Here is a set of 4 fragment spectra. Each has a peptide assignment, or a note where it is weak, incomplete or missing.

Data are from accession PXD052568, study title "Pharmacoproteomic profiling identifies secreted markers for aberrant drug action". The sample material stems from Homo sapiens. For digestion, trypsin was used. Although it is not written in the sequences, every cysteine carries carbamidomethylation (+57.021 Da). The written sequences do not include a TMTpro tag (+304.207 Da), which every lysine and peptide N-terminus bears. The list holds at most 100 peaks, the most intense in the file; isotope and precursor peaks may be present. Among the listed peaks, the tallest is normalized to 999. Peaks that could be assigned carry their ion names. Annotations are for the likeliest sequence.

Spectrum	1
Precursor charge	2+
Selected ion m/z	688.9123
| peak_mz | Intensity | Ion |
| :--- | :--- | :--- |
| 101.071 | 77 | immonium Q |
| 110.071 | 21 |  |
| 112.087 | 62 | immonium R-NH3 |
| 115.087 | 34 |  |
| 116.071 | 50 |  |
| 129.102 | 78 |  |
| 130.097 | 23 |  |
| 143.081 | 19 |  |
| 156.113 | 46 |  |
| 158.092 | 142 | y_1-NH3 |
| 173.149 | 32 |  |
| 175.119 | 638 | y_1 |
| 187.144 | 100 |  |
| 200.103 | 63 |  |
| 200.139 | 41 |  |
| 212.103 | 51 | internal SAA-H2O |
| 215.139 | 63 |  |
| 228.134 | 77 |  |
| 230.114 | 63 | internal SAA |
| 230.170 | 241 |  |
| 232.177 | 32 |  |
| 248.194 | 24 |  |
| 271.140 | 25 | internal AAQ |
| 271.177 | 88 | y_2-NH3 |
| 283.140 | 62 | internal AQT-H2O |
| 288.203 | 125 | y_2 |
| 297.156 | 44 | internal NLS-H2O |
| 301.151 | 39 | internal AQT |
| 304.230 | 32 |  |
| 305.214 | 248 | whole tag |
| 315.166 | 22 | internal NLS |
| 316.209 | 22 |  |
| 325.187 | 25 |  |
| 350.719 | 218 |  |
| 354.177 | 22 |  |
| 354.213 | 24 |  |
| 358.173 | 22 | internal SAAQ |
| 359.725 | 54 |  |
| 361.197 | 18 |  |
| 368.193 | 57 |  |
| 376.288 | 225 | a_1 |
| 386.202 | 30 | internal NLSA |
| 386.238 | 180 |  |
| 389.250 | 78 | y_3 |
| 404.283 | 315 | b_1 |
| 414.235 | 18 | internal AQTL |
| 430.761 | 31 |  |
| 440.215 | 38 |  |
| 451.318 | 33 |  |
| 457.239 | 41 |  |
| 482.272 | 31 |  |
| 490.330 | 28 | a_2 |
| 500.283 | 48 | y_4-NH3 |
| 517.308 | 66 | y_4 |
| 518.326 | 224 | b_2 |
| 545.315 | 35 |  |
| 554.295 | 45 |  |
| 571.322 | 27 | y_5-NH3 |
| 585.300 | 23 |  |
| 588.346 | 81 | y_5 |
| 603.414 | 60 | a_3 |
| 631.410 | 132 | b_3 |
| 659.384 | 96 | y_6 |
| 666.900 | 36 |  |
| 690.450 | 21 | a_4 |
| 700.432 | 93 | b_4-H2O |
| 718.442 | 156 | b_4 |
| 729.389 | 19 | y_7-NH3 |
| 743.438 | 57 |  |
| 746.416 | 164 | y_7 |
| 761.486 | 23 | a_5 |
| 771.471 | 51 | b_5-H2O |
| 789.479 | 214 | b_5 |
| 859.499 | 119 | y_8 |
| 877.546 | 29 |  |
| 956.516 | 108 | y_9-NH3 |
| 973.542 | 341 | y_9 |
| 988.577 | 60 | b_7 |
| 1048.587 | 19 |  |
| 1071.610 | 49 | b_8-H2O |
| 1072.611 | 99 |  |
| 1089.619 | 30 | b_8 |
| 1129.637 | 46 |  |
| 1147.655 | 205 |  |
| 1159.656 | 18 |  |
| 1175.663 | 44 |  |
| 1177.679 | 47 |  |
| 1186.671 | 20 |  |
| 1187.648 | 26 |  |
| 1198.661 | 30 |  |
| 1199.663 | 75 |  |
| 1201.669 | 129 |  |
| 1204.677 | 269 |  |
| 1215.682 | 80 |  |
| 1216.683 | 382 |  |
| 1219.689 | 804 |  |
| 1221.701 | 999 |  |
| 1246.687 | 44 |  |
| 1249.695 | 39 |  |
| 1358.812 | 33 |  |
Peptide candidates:
1. VNLSAAQTLR 0.99
Mods: only the fixed ones
Elemental formula: C53[13C]7H106N16[15N]2O18
Observed mass: 1375.810 Da
Residues whose order the peaks leave open: none

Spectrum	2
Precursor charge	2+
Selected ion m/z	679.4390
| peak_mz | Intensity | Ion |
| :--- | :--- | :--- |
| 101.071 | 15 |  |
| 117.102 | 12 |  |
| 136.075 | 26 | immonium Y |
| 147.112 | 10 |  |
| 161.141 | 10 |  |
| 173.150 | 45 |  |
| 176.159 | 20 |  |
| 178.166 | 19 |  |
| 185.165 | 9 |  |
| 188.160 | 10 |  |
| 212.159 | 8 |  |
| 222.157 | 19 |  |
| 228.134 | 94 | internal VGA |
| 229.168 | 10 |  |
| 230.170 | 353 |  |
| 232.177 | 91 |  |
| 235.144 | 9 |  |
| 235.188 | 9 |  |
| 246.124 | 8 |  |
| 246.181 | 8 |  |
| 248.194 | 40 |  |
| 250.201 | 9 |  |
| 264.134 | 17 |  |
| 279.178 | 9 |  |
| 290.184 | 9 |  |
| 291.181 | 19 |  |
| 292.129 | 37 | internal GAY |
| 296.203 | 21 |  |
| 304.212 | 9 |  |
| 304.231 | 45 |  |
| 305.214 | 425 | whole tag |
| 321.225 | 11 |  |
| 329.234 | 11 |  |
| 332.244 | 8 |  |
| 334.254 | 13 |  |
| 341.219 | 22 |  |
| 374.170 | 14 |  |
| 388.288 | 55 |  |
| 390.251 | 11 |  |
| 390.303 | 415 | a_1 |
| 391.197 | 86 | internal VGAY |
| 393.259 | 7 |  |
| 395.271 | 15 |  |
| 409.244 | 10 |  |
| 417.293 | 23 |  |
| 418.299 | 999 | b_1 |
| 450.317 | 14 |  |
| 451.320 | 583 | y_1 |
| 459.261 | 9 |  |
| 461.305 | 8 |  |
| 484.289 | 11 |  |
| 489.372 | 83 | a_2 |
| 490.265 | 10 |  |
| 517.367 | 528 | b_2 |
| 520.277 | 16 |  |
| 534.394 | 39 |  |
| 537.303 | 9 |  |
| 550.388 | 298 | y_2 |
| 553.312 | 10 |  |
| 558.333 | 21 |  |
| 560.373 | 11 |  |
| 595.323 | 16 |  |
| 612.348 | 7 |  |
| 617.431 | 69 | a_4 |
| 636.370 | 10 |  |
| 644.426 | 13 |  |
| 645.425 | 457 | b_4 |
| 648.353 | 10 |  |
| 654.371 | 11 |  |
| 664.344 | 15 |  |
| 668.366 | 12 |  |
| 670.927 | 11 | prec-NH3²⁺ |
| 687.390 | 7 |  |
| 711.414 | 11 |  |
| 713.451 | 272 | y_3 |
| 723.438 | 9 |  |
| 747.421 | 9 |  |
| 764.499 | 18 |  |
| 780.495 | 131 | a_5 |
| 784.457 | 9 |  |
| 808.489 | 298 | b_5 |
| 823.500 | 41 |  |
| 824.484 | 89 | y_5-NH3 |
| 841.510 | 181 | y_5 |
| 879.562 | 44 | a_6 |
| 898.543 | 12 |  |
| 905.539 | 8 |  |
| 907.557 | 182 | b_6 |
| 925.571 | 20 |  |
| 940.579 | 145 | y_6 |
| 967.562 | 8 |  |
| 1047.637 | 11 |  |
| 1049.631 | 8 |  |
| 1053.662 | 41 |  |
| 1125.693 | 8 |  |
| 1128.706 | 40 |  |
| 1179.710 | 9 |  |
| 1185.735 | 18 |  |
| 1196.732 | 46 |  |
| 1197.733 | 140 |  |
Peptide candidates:
1. LVGAYVK 0.65
2. something unlisted 0.35
Observed mass: 1356.863 Da

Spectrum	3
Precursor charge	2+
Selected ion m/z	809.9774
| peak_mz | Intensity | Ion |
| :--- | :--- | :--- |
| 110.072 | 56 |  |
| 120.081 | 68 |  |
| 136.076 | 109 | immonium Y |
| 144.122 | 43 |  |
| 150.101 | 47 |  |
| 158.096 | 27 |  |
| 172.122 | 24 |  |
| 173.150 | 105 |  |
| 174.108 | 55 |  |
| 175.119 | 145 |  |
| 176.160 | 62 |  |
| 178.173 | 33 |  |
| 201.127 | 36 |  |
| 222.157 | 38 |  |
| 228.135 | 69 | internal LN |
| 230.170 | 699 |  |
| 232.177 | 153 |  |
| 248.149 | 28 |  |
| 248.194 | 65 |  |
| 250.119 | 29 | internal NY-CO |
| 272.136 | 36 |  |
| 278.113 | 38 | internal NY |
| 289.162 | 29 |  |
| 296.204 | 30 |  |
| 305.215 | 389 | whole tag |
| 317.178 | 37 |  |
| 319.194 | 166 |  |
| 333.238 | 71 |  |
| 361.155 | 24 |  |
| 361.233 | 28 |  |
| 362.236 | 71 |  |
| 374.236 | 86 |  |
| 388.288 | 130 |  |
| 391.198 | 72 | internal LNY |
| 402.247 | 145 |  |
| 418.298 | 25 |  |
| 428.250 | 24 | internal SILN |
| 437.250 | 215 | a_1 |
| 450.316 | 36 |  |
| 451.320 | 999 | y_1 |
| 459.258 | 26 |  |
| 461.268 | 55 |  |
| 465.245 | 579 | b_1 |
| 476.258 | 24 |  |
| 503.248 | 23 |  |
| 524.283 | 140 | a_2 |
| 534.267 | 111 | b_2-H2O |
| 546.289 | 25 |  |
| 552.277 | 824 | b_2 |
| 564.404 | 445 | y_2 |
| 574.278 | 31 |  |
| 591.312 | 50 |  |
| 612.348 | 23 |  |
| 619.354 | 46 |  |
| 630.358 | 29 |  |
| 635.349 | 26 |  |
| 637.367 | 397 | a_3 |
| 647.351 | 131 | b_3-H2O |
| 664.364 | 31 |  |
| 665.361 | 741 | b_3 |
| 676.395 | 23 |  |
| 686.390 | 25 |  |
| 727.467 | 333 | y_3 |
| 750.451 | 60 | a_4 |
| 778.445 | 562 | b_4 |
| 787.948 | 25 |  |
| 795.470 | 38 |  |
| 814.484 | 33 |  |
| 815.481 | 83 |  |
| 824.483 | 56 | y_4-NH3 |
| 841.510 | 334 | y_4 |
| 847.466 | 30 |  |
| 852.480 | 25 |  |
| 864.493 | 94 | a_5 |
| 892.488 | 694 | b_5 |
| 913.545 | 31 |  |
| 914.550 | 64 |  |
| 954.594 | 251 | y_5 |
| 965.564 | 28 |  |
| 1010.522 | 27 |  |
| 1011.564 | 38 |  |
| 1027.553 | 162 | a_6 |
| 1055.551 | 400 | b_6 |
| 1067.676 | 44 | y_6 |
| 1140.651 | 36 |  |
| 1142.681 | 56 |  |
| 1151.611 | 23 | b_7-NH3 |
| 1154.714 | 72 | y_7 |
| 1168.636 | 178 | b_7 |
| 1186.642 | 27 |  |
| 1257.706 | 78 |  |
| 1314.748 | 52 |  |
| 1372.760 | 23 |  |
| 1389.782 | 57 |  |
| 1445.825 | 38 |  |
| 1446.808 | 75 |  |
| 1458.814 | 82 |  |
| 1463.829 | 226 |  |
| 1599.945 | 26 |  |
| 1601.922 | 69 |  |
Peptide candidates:
1. CSILNYLK 0.99
Mods: only the fixed ones
Elemental formula: C61[13C]14H125N13[15N]4O19S
Observed mass: 1617.940 Da
Residues whose order the peaks leave open: none

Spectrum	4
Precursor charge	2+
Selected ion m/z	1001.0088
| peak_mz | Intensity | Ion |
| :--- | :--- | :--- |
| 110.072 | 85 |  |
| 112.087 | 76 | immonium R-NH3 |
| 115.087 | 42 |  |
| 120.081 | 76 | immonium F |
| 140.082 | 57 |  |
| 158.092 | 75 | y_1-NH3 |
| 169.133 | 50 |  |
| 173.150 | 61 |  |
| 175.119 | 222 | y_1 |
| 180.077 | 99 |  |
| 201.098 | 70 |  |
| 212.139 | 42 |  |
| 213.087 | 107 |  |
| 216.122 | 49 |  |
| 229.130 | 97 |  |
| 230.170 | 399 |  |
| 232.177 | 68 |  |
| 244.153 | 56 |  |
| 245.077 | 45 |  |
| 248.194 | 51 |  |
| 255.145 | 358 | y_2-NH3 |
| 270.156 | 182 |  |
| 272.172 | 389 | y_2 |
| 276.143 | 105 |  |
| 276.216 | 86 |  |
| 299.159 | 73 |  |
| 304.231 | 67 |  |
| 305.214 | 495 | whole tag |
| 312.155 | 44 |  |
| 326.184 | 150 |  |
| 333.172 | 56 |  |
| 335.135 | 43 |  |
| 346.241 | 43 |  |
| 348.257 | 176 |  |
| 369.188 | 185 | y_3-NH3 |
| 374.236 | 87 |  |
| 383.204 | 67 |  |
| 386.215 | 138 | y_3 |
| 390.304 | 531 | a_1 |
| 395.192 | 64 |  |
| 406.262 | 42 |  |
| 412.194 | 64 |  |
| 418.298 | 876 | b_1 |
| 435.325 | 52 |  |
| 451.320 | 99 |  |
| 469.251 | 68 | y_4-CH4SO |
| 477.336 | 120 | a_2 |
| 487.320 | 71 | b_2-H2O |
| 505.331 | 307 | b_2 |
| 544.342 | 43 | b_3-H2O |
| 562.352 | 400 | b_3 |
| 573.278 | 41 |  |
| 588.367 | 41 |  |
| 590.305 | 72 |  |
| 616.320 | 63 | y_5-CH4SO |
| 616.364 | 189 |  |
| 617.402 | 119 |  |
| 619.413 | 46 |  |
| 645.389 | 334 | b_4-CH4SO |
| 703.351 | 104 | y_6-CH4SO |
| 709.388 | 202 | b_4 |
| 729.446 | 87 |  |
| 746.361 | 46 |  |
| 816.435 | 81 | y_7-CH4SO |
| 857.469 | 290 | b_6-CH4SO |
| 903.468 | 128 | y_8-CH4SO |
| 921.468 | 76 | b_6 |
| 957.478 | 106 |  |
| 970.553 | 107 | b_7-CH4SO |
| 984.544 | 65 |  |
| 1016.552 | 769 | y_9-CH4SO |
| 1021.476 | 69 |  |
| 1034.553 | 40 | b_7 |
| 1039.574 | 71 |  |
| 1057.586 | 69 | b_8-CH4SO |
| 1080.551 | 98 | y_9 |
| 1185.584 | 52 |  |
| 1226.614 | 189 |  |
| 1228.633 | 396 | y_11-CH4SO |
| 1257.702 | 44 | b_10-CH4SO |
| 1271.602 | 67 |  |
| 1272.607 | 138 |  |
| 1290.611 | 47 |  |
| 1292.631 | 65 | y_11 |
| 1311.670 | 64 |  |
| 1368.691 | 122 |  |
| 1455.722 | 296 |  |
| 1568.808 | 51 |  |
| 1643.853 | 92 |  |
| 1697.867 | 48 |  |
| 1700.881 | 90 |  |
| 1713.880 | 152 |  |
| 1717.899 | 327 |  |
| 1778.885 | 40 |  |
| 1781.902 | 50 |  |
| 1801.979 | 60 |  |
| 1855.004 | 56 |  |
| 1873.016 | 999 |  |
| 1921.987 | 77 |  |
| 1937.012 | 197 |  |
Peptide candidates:
1. LSGM[+15.9949]PDLSLSFM[+15.9949]NPR 0.99
Mods: oxidation on M4 and oxidation on M12
Elemental formula: C80[13C]7H142N20[15N]2O27S2
Observed mass: 2000.003 Da
Residues whose order the peaks leave open: P5-D6, S8-M12